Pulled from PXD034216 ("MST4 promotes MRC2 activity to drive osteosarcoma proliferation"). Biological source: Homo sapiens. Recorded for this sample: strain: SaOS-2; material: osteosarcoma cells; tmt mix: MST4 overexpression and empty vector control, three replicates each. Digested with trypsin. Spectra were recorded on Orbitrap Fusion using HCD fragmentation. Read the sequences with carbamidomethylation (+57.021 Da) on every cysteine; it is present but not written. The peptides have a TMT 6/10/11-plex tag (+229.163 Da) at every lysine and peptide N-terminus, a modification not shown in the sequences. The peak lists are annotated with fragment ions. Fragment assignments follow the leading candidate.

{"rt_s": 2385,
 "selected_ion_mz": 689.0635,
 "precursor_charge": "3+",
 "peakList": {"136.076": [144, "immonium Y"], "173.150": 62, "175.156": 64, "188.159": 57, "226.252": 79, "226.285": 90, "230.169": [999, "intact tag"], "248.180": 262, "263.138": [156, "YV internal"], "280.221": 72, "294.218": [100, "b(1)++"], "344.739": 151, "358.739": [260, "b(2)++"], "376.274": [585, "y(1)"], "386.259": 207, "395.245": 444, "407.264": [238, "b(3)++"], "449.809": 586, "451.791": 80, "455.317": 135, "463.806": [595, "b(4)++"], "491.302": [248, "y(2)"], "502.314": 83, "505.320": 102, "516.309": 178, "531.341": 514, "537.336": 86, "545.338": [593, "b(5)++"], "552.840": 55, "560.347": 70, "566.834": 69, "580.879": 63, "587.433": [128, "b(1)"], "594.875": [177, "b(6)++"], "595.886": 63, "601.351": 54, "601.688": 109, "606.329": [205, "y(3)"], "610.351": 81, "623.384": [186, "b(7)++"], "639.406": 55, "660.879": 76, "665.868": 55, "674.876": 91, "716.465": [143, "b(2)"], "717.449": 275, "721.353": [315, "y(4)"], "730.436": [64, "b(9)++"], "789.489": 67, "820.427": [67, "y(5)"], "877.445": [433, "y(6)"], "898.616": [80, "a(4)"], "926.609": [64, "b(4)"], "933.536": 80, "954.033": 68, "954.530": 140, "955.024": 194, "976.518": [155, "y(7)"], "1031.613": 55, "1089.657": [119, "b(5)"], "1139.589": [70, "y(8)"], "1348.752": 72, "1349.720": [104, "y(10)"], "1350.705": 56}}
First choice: KEPLYVGVDDDK
Estimated probability: 0.99
Mods: only the fixed ones | Theoretical neutral mass: 2064.1712 Da | Share of listed intensity explained: 55% | Observed mass: 2064.169 Da